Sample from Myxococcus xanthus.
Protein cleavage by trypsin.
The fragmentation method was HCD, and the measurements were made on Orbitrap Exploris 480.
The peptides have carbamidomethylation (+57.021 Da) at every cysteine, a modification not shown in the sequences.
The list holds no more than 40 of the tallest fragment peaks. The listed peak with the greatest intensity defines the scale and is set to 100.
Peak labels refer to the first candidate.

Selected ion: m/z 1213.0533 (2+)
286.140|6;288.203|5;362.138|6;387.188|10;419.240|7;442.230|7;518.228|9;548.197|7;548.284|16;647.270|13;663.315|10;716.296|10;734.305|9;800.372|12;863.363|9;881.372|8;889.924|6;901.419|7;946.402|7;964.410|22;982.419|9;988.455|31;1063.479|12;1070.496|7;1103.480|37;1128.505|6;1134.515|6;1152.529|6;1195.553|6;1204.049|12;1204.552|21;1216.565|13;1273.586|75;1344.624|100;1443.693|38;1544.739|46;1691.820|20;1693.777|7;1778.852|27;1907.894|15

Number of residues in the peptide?
Its length is 22 residues.

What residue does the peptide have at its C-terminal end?
Arginine, R.

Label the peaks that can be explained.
[(1344.624, "y12"), (1273.586, "y11"), (1544.739, "y14"), (1443.693, "y13"), (1103.480, "y9"), (988.455, "y8"), (1778.852, "y16"), (964.410, "b9-H2O"), (1204.552, "precursor-NH3++"), (1691.820, "y15"), (548.284, "y4"), (1907.894, "y17"), (647.270, "b6"), (1216.565, "y10"), (1063.479, "b10-H2O"), (1204.049, "precursor-H2O++"), (800.372, "y6"), (387.188, "b4"), (716.296, "b7-H2O"), (663.315, "y5"), (734.305, "b7"), (863.363, "b8-H2O"), (982.419, "b9"), (518.228, "b5"), (881.372, "b8"), (419.240, "y3"), (901.419, "y7"), (1070.496, "y19++"), (889.924, "y16++"), (1134.515, "b11-H2O"), (286.140, "b3"), (362.138, "int. TME"), (1152.529, "b11"), (288.203, "y2")]

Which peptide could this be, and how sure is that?
VADTMESFTVAGIDSTHDEMLR
Match confidence: very high
Not ruled out: n/a

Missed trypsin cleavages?
Count: 0.